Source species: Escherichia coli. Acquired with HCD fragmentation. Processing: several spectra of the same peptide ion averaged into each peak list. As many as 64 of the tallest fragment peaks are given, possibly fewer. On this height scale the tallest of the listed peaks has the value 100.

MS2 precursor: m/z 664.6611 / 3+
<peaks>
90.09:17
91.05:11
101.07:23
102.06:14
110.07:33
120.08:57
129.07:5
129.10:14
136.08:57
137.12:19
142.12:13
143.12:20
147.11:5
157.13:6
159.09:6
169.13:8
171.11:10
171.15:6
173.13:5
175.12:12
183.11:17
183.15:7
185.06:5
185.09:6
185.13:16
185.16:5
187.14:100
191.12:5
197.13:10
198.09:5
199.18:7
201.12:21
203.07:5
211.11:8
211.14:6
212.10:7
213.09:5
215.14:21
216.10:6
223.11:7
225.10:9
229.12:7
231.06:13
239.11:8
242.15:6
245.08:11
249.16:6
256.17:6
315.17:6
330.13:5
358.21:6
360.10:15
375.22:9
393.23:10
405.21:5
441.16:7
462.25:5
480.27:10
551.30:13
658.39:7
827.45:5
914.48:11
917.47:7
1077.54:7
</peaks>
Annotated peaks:
256.17 → y2
393.23 → y3
480.27 → y4
551.30 → y5
827.45 → y7
914.48 → y8
1077.54 → y9
215.14 → b2
137.12 → y1-H2O
375.22 → y3-H2O
462.25 → y4-H2O
187.14 → a2
157.13 → internal IA-CO
185.13 → internal IA
201.12 → internal EV-CO
203.07 → internal DD-CO
211.11 → internal EV-H2O
225.10 → internal SH
229.12 → internal EV
231.06 → internal DD
239.11 → internal HT
245.08 → internal DE
330.13 → internal VDD
360.10 → internal DDE
102.06 → imm. E
110.07 → imm. H
136.08 → imm. Y
Proposed sequence: TIEVDDELYSYIASHTK(+8.01)
P(correct): 99%
Modified residues: a heavy SILAC label on K17; Formula: C82[13C]6H134N18[15N]2O32; Monoisotopic mass: 1990.9615 Da; Bond coverage: 8 of 16; Species: Escherichia coli